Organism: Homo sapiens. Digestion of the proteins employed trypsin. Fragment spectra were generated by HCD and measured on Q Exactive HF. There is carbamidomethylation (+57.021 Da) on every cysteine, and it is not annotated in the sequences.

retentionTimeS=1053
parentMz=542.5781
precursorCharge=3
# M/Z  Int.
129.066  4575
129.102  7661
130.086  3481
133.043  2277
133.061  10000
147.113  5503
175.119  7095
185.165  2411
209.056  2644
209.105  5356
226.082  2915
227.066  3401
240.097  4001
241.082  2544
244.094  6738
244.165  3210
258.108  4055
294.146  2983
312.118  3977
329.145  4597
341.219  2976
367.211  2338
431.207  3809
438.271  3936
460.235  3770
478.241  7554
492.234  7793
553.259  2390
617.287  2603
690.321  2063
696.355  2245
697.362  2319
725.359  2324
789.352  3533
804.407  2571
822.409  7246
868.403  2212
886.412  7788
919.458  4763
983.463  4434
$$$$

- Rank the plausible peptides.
  #1 DQQEAAPPGSVDHM(+15.99)K (0.99)

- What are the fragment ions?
  y(1)-H2O at 129.102, y(1)-NH3 at 130.086, y(1) at 147.113, b(2)-H2O at 226.082, b(2)-NH3 at 227.066, b(2) at 244.094, y(2) at 294.146, int QEA at 329.145, y(3)-CH4SO at 367.211, y(3) at 431.207, y(9)-CH4SO 2+ at 460.235, y(9) 2+ at 492.234, int PPGSVD at 553.259, y(7)-CH4SO at 725.359, y(7) at 789.352, y(8)-CH4SO at 822.409, y(8)-H2O at 868.403, y(8) at 886.412, y(9)-CH4SO at 919.458, y(9) at 983.463

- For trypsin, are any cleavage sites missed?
  No site was missed.

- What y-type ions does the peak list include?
  y1, y2, y3, y7, y8 and y9.

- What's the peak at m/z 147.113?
  m/z 147.113 is labelled y(1), which refers to the last residue (K), charge 1+.